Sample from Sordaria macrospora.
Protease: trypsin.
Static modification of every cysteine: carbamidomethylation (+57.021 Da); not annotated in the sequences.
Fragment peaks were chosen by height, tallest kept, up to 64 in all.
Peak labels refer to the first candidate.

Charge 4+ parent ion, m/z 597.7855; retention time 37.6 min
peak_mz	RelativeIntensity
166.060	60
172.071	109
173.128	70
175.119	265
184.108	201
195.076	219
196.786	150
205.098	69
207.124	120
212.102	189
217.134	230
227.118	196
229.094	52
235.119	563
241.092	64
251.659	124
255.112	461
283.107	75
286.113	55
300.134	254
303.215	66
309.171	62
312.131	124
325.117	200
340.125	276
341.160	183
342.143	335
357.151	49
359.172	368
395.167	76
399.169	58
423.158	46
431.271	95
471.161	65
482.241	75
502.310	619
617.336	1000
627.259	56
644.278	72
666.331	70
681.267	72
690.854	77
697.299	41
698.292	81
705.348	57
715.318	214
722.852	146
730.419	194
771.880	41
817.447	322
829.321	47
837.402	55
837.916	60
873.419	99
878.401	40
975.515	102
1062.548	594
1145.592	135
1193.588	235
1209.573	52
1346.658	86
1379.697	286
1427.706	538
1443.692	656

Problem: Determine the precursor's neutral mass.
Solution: 2387.113 Da, the result of (m/z minus 1.00728) times 4.

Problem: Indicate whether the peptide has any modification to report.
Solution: Reportable modification: yes; oxidation on M13.

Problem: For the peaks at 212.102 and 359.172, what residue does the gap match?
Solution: They sit 147.070 apart, and that matches phenylalanine (F) (residue mass 147.068).

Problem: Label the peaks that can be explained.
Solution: 175.119 y1 +R, 303.215 y2 +K, 431.271 y3 +Q, 502.310 y4 +A, 251.659 y4++, 617.336 y5 +D, 309.171 y5++, 730.419 y6 +L, 817.447 y7 +S, 975.515 y9 +GT, 1062.548 y10 +S, 1209.573 y11 +M[+15.9949], 1346.658 y12 +H, 1443.692 y13 +P, 771.880 y14++ +V, 837.402 y15++ +M, 212.102 b2 +NP, 359.172 b3 +F, 644.278 b7, 715.318 b8 +A, 1145.592 y11-CH4SO, 1379.697 y13-CH4SO, 195.076 b2-NH3, 341.160 b3-H2O, 342.143 b3-NH3, 399.169 b4-NH3, 627.259 b7-NH3, 697.299 b8-H2O, 698.292 b8-NH3, 829.321 b9-NH3, 184.108 a2, 172.071 int. GN, 205.098 int. FG, 207.124 int. PH-CO, 229.094 int. GGN, 235.119 int. PH, 286.113 int. GGGN

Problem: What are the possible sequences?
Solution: NPFGGGNAMVPHM[+15.9949]SGTSLDAQKR (good, 90%) / NPFGGGNAM[+15.9949]VPHMSGTSLDAQKR (speculative, 10%)